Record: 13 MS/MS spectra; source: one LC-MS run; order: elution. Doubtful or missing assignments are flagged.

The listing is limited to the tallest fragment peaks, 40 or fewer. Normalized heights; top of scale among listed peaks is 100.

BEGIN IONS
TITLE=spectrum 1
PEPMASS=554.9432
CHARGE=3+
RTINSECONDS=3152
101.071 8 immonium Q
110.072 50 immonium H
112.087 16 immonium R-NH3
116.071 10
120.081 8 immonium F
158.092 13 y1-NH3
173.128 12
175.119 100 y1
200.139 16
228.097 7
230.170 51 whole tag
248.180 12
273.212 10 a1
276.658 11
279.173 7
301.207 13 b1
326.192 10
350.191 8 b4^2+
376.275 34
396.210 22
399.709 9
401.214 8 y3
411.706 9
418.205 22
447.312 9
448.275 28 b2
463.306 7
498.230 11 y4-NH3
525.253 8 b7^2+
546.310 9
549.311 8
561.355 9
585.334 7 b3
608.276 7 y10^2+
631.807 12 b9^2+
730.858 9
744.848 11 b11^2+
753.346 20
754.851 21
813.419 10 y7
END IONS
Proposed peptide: [+229.1629]-AFHNEAQVNPER, carrying a sodium ion in place of a proton (+21.982 Da) at an undetermined site, good, 90%

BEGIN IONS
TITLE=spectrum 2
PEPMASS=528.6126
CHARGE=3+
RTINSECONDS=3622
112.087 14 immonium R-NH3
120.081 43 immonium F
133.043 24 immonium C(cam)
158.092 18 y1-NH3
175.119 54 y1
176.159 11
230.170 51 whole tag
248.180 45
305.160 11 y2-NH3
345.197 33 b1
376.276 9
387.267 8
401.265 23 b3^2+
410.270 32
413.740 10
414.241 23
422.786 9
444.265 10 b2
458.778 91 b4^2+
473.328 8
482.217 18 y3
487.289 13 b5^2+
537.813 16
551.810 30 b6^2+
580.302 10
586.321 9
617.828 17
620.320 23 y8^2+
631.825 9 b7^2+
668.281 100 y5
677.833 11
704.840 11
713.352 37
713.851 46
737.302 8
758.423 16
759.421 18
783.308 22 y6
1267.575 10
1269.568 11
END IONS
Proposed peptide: [+229.1629]-DVK[+229.1629]N[+0.9840]GEC[+57.0215]FR, firm, 99%

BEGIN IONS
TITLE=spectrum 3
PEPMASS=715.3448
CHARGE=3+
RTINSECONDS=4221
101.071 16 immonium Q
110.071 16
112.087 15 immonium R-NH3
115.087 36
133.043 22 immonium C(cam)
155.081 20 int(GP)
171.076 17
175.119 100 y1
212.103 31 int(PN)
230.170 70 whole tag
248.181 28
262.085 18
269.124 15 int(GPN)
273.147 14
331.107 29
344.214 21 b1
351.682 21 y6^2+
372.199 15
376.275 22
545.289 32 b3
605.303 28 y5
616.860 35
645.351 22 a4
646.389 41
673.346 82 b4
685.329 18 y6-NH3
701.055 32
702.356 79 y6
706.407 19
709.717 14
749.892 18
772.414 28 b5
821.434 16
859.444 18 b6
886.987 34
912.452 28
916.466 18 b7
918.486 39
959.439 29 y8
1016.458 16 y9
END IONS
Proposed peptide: [+229.1629]-NSNQVSGPNGPC[+57.0215]PPGFER with an M+1 precursor, firm, 98%

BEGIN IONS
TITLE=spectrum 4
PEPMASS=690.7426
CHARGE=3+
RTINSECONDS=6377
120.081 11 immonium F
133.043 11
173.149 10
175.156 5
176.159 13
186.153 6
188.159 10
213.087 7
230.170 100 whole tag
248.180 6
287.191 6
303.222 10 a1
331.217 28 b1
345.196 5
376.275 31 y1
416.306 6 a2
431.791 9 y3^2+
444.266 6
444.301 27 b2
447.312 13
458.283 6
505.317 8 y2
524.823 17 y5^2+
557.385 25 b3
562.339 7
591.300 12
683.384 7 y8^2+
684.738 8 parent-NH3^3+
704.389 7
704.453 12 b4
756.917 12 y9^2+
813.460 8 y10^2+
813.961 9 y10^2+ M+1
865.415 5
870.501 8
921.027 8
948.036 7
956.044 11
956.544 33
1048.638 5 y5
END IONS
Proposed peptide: [+229.1629]-TLLFTSEGEK[+229.1629]EK[+229.1629] with an M+1 precursor, firm, 99%

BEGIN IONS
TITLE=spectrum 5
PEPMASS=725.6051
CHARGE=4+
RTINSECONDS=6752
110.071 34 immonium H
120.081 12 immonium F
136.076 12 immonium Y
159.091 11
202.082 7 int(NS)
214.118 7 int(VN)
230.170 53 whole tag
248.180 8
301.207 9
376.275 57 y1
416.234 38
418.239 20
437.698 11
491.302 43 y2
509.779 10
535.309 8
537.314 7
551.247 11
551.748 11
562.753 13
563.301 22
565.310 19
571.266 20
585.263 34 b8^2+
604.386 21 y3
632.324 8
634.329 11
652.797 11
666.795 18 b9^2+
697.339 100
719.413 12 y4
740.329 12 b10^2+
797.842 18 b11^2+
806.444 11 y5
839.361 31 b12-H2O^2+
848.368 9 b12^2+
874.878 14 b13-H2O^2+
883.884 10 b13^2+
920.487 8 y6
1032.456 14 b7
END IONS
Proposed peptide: [+229.1629]-EMEQNNGHYFDTAIVNSDLDK[+229.1629] with an M+1 precursor, firm, 99%

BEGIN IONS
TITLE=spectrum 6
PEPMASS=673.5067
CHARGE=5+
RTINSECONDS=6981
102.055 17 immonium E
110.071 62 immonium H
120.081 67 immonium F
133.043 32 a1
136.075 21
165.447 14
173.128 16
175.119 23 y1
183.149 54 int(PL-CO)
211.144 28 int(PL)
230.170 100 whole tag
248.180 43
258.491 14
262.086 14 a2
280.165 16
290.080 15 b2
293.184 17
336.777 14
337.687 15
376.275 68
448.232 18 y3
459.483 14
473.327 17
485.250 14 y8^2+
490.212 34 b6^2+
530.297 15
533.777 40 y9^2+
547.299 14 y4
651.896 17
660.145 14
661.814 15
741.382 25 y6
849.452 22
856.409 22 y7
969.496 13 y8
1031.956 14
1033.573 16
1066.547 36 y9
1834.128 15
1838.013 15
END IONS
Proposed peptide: C[+57.0215]EDC[+57.0215]GK[+229.1629]PLSIEADDNGC[+57.0215]FPLDGHVLC[+57.0215]R, good, 90%

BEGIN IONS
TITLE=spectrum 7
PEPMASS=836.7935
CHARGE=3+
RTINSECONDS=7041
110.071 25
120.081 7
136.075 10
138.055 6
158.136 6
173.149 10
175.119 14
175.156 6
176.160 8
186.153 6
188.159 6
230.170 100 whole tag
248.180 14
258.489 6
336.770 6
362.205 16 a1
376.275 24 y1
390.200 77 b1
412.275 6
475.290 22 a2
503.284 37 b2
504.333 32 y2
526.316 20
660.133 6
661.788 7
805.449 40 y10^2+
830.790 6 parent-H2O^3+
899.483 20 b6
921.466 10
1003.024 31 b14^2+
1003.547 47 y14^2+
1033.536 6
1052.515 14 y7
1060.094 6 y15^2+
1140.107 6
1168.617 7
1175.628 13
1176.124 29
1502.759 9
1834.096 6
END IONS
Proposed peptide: [+229.1629]-C[+57.0215]IPALDSLK[+229.1629]PANEDQK[+229.1629] plus a sodium ion in place of a proton (+21.982 Da), site not determined, tentative, 40% / none of these, tentative, 60%

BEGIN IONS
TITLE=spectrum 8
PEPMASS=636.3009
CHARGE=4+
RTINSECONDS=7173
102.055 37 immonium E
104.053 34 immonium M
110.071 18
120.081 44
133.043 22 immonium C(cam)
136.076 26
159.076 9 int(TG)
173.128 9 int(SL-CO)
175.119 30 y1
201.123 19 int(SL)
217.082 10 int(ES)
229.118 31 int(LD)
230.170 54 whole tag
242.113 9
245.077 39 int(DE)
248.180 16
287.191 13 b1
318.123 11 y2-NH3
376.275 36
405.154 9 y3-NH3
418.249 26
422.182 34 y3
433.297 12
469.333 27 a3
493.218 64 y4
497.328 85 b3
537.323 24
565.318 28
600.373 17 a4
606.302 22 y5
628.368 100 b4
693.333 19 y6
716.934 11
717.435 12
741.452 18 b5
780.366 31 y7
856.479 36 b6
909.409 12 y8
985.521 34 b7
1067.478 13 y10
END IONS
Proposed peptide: [+229.1629]-GPIMLDEVEC[+57.0215]TGTESSLASC[+57.0215]R with an M+1 precursor, firm, 99%

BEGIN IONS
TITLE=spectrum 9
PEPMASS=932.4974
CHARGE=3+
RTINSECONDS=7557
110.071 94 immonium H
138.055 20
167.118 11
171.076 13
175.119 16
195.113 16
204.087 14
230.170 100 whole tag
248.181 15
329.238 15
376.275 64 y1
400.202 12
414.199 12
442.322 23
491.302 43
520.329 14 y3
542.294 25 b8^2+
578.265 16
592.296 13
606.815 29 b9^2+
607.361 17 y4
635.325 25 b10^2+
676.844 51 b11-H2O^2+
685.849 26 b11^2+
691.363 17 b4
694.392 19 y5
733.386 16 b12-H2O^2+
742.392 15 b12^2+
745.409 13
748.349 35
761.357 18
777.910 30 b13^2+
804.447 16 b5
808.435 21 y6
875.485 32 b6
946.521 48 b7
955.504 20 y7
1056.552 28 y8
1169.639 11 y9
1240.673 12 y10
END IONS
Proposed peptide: [+229.1629]-TVC[+57.0215]TIAAHEGTLAAITFNSSGSK[+229.1629] with an M+1 precursor, firm, 98%

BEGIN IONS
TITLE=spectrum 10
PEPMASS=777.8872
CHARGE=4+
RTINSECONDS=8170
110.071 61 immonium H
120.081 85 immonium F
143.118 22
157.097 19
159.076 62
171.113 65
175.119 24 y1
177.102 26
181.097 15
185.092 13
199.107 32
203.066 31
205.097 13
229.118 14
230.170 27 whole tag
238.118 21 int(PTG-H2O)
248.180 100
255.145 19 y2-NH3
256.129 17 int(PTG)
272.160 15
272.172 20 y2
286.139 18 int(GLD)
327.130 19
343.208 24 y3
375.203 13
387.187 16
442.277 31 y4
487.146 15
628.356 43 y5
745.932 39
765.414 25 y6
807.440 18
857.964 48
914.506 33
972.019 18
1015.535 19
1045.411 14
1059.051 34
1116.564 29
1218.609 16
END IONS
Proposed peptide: [+229.1629]-TGLDSPTGFDSSDITANSFTVHWVAPR with an M+1 precursor, tentative, 60% / none of these, tentative, 40%

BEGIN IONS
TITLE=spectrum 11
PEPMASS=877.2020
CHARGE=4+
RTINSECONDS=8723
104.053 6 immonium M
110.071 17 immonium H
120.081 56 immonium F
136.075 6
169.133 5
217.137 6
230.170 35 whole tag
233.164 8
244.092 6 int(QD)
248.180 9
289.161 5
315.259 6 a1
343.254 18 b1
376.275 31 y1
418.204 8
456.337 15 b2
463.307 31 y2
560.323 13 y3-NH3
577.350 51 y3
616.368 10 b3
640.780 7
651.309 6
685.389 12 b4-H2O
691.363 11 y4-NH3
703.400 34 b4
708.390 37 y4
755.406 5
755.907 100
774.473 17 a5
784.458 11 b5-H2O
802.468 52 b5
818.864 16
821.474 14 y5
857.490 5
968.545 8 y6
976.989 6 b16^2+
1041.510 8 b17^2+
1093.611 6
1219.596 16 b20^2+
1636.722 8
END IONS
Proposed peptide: [+229.1629]-LIC[+57.0215]SVPGPNGIDTHFDELQDVFLMNSK[+229.1629] with an M+1 precursor, firm, 99%

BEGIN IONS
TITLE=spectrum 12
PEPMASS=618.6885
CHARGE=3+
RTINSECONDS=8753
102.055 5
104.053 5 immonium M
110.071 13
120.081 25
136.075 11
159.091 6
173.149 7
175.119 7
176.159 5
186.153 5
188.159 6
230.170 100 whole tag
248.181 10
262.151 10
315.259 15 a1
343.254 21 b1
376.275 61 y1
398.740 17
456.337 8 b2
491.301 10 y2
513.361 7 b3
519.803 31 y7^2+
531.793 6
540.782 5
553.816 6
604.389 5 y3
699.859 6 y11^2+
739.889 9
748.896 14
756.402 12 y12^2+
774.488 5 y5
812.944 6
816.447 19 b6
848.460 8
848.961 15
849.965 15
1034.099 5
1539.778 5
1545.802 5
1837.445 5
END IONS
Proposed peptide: [+229.1629]-LLGMGDIEGLIDK[+229.1629] and a sodium ion in place of a proton (+21.982 Da), position not fixed by the fragments, good, 90%

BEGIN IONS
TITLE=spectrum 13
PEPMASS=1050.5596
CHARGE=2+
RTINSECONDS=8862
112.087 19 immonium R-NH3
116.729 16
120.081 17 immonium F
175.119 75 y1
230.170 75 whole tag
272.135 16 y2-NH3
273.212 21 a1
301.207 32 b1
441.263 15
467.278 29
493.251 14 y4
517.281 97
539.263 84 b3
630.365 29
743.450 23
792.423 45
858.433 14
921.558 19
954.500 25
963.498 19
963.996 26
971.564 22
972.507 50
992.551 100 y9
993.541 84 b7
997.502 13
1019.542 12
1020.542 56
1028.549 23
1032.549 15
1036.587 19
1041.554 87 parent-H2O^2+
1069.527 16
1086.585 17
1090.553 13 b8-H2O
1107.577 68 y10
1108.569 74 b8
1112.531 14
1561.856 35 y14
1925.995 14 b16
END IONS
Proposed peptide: [+229.1629]-ATDLLLDDSLVSLFGNR and a sodium ion in place of a proton (+21.982 Da), position not fixed by the fragments, tentative, 40% / none of these, tentative, 60%

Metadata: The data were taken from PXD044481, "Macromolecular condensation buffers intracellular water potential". The origin of the sample is Mus musculus. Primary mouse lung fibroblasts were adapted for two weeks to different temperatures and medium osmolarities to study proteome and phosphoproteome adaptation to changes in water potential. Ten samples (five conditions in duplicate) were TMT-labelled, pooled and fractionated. Protease: trypsin. The measurements used Q Exactive as the mass spectrometer and HCD for fragmentation.